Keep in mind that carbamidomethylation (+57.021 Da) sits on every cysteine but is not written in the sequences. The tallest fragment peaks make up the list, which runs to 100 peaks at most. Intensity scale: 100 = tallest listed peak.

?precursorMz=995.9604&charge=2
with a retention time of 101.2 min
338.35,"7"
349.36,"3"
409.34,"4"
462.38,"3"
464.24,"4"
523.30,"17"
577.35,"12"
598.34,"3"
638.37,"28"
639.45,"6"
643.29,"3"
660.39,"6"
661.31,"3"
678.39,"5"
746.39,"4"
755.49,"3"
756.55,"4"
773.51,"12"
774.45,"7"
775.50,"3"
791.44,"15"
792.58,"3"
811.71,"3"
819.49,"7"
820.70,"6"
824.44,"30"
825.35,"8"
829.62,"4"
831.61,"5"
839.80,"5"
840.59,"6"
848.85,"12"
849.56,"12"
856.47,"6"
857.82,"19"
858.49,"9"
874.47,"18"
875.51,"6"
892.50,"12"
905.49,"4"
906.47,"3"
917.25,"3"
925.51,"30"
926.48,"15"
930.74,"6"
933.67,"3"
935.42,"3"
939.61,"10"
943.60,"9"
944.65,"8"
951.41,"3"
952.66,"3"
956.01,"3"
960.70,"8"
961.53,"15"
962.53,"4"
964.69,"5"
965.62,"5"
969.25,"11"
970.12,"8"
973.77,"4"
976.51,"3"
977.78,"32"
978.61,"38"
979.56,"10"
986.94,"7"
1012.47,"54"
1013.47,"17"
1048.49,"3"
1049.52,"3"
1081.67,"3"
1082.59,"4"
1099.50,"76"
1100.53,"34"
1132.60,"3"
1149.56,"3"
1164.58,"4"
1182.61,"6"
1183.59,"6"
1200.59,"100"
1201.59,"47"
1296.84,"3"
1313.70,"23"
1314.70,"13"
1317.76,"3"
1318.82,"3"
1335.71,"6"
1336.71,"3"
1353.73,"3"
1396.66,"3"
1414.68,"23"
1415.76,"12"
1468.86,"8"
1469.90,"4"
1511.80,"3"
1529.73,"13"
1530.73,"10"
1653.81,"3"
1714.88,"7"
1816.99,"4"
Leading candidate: LYGQDTLTSSTWDNAYR
Posterior probability: 0.99
Monoisotopic mass: 1989.9068 Da
Precursor error: -0.3 ppm
Share of listed intensity explained: 71%
Measured neutral mass: 1989.906 Da
Residues the ladder does not order: none
Ions assigned: y2 338.35, y3 409.34, y4 523.30, y5 638.37, y6 824.44, y7 925.51, y8 1012.47, y9 1099.50, y10 1200.59, y11 1313.70, y12 1414.68, y13 1529.73, y14++ 829.62, y15 1714.88, y15++ 857.82, y16++ 939.61, b4 462.38, b5 577.35, b6 678.39, b7 791.44, b8 892.50, b9 979.56, b12 1353.73, b13 1468.86, b15 1653.81, b16 1816.99, y9-NH3 1082.59, y10-H2O 1182.61, y10-NH3 1183.59, y12-H2O 1396.66, y13-H2O 1511.80, b6-H2O 660.39, b7-H2O 773.51, b8-H2O 874.47, b9-H2O 961.53, b10-H2O 1048.49, b11-H2O 1149.56, b12-H2O 1335.71, y5 iso1 639.45, b7 iso1 792.58, y6 iso1 825.35, y7 iso1 926.48, y8 iso1 1013.47, y9 iso1 1100.53, y10 iso1 1201.59, y11 iso1 1314.70, y12 iso1 1415.76, b13 iso1 1469.90, y13 iso1 1530.73

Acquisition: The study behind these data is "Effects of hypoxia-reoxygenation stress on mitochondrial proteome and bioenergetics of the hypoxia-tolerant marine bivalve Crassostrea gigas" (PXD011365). The sample derives from Magallana gigas. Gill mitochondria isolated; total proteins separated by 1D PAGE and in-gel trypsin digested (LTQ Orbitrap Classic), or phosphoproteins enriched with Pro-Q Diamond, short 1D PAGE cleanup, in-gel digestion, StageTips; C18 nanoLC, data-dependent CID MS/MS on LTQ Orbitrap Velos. Experimental condition: material: gill mitochondria; extract: phosphoprotein-enriched mitochondrial proteins. Digestion was done with trypsin. Fragment ions were generated by CID. Expect fragment mass errors of up to 0.5 m/z.